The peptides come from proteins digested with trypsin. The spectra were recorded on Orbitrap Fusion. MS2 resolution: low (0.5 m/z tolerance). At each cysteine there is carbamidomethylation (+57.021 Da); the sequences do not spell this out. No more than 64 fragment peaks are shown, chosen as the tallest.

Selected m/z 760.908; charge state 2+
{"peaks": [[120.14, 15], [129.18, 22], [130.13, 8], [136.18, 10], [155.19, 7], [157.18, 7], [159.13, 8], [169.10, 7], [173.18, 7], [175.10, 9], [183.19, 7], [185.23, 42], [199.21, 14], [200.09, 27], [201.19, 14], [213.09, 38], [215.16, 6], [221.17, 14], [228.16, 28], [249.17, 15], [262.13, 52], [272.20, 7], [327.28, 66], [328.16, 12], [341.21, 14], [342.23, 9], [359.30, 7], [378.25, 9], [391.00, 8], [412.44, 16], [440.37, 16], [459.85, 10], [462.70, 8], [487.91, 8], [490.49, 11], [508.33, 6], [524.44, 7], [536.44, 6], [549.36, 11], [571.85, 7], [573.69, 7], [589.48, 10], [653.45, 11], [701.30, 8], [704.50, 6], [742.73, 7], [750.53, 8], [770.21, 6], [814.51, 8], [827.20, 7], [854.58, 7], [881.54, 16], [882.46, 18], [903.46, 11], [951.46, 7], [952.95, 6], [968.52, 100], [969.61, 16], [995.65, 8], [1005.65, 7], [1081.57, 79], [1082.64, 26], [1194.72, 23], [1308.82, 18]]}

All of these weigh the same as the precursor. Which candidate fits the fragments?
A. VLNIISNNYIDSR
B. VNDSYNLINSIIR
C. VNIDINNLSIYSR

Choice A, VLNIISNNYIDSR. Looking at matched b and y ions, we get 12 for A, 2 for B and 4 for C.

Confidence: secure, 99%
Matched peaks: 175.10 -> y1, 262.13 -> y2, 490.49 -> y4, 653.45 -> y5, 881.54 -> y7, 968.52 -> y8, 1081.57 -> y9, 1194.72 -> y10, 1308.82 -> y11, 213.09 -> b2, 327.28 -> b3, 440.37 -> b4, 157.18 -> y1-18, 359.30 -> y3-18, 750.53 -> y6-17, 951.46 -> y8-17, 536.44 -> b5-17, 185.23 -> a2, 412.44 -> a4, 136.18 -> imm. Y, 969.61 -> y8 13C, 1082.64 -> y9 13C